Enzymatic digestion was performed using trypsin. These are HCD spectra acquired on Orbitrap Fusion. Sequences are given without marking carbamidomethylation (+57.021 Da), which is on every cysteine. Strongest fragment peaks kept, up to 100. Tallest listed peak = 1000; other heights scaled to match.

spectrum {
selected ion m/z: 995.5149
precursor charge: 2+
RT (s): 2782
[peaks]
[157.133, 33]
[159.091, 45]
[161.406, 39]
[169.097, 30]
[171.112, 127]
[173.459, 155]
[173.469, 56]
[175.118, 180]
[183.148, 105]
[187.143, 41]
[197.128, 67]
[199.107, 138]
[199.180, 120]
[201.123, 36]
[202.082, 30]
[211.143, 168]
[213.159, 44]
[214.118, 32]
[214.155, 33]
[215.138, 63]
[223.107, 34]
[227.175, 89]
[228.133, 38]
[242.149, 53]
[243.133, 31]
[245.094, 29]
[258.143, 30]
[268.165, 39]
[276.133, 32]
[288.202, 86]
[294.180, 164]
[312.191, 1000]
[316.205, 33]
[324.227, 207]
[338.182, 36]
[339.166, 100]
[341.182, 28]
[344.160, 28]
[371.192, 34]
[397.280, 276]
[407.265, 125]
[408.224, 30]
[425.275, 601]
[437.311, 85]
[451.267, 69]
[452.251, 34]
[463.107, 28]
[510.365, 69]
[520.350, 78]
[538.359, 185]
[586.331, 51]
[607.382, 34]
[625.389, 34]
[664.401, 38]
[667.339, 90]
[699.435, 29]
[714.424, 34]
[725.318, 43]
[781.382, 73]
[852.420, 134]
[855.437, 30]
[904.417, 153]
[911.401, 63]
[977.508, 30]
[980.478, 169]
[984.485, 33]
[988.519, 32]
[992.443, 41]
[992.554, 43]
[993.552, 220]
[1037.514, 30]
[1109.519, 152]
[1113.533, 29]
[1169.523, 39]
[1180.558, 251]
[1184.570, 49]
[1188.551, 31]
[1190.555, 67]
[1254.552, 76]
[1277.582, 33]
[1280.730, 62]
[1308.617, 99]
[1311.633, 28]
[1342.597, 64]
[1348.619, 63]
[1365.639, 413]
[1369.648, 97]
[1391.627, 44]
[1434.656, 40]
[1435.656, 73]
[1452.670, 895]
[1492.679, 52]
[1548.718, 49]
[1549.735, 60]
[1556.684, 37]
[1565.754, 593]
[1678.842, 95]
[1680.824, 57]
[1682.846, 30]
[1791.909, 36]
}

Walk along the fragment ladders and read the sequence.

Neutral mass 1989.015 Da (precursor m/z 995.5149, 2+).

y-ion ladder, read starting at the C-terminus, from H2O plus a proton (19.018):
y1 175.118: +156.100 = R
y2 288.202: +113.084 = L/I
y3 451.267: +163.065 = Y
y5 667.339: +216.072 = a gap consistent with D + T, or E + S
y6 781.382: +114.043 = N
y7 852.420: +71.038 = A
y8 980.478: +128.058 = Q
y9 1109.519: +129.041 = E
y10 1180.558: +71.039 = A
y11 1308.617: +128.059 = Q
y12 1365.639: +57.022 = G
y13 1452.670: +87.031 = S
y14 1565.754: +113.084 = L/I
y15 1678.842: +113.088 = L/I
y16 1791.909: +113.067 = L/I
Last y ion to whole peptide (MH+): 198.11 = a gap consistent with P + T

b series, N-terminal residue first, counted from a proton (1.007):
b2 199.107: +198.100 = a gap consistent with P + T
b3 312.191: +113.084 = L/I
b4 425.275: +113.084 = L/I
b5 538.359: +113.084 = L/I
b6 625.389: +87.030 = S

These singly charged ions give only part of the sequence: <198.100>LLLSGQAEQAN<216.072>YLR. L stands for leucine or isoleucine, which have the same mass.

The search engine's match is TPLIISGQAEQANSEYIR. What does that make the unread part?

TP weighs 198.100, for the gap of 198.100.
SE weighs 216.075, for the gap of 216.072.
Its calculated mass is 1989.017 Da, and the precursor gives 1989.015.

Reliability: confident, 99%
Fragment assignments: 312.191: b3, 1452.670: y13, 425.275: b4, 1565.754: y14, 1365.639: y12, 397.280: a4, 1180.558: y10, 324.227: internal-PLI, 538.359: b5, 175.118: y1, 980.478: y8, 211.143: internal-PL, 294.180: b3-18, 1109.519: y9, 199.107: b2, 852.420: y7, 171.112: a2, 407.265: b4-18, 199.180: internal-LI-28, 183.148: internal-PL-28, 1308.617: y11, 1678.842: y15, 667.339: y5, 227.175: internal-LI, 288.202: y2, 437.311: internal-PLII, 520.350: b5-18, 781.382: y6, 451.267: y3, 510.365: a5, 1348.619: y12-17, 1548.718: y14-17, 1434.656: y13-18, 664.401: b7-18, 1791.909: y16, 201.123: internal-IS, 607.382: b6-18, 625.389: b6, 202.082: internal-NS, 258.143: internal-ISG